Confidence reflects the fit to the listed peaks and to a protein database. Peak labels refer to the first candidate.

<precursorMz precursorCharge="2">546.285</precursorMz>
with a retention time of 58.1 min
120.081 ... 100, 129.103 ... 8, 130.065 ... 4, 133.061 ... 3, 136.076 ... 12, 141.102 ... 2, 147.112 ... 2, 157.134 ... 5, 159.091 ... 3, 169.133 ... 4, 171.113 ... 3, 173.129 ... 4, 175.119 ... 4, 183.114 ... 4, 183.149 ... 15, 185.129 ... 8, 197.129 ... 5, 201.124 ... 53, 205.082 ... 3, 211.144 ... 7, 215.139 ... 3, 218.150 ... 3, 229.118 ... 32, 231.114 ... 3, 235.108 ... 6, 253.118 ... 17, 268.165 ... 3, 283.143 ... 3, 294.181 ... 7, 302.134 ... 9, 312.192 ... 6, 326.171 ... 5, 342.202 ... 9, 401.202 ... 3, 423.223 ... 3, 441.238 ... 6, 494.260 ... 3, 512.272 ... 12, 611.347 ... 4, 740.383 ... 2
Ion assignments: 253.118 is y2 | 423.223 is y4 | 229.118 is b2 | 326.171 is b3 | 740.383 is b7 | 235.108 is y2-H2O | 201.124 is a2 | 171.113 is internal AV | 183.149 is internal LP-CO | 197.129 is internal IT-H2O | 211.144 is internal LP | 215.139 is internal IT | 294.181 is internal PIT-H2O | 302.134 is internal TEA | 312.192 is internal PIT | 401.202 is internal TEAV | 512.272 is internal PITEA | 120.081 is imm(F)
Suggested sequence: DLPITEAVFS
Estimated confidence: firm
Modifications: none; Calculated monoisotopic mass: 1090.5546 Da; Share of listed intensity explained: 74%; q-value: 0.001; Species: Mus musculus; Neutral mass: 1090.555 Da; Peptide ends: one end was not made by the enzyme

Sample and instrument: Species sampled: Mus musculus. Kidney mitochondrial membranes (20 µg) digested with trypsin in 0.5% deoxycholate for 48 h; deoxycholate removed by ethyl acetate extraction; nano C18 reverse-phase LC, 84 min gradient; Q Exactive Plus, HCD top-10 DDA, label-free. Experimental condition: material: kidney mitochondrial membranes; genotype: wild type; health: healthy; time: age 4-5 weeks. Proteolysis was carried out with trypsin. The method of fragmentation was HCD.